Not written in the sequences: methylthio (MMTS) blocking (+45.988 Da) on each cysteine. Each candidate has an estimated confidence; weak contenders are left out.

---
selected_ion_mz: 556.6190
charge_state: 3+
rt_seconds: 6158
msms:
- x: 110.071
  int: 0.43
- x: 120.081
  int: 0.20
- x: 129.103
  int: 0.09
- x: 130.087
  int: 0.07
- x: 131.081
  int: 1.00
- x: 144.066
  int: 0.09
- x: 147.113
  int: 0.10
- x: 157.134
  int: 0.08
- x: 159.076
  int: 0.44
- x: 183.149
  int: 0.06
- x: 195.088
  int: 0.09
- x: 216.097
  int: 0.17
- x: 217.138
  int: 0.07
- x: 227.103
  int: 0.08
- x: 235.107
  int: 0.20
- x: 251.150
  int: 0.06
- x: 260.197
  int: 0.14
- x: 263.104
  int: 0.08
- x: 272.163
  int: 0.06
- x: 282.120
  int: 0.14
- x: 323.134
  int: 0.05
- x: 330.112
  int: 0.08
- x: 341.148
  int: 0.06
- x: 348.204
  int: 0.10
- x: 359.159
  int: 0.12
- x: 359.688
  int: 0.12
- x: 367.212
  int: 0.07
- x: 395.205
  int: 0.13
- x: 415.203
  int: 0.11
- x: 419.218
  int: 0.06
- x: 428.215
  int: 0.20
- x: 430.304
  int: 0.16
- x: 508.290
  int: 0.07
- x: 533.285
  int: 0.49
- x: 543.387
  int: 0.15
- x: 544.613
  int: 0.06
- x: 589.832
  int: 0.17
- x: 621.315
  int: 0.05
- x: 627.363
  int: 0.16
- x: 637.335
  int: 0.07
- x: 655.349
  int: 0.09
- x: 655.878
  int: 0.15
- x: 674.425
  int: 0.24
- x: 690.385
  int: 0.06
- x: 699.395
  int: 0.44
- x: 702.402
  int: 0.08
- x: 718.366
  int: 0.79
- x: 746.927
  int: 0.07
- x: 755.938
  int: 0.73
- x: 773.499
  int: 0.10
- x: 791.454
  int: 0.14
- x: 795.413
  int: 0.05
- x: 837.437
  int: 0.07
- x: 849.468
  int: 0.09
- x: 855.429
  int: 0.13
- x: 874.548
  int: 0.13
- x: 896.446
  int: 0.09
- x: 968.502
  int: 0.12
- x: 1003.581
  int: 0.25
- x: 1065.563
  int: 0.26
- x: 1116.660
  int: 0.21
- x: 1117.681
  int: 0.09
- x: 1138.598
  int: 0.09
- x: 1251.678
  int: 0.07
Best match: (+42.01)-TTNMLPLHPYWPR, very high
PTMs: acetylation on the N-terminus | Molecular formula: C78H114N20O19S | Bond coverage: 8 of 12 | Species: Rattus norvegicus | Measured neutral mass: 1666.835 Da | Order not shown by the fragments: T2-N3, Y10-R13
Peak annotations:
621.315	y4
718.366	y5
359.688	y5²⁺
855.429	y6
428.215	y6²⁺
968.502	y7
1065.563	y8
533.285	y8²⁺
589.832	y9²⁺
655.349	y10²⁺
144.066	b1
359.159	b3
227.103	b2-H2O
341.148	b3-H2O
795.413	b7-H2O
348.204	internal PLH
110.071	immonium H
Another precursor seems to contribute: SALSGHLETVMLGLLK/3 at m/z 556.98, with y1 147.113, b2 159.076, y2 260.197, b3 272.163, y4 430.304, y5 543.387, y6 674.425, y7 773.499, y8 874.548, b9 896.446, y9 1003.581

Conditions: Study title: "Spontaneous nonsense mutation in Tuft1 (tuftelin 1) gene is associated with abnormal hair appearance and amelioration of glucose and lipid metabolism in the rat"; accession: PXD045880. Material from Rattus norvegicus was analysed. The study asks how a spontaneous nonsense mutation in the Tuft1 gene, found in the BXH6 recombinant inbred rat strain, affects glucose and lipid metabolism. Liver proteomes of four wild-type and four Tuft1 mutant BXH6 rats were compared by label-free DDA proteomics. Experimental condition: strain: BXH6 recombinant inbred; material: liver; genotype: wild type. Proteolysis: trypsin. Measured on Orbitrap Exploris 480 (HCD).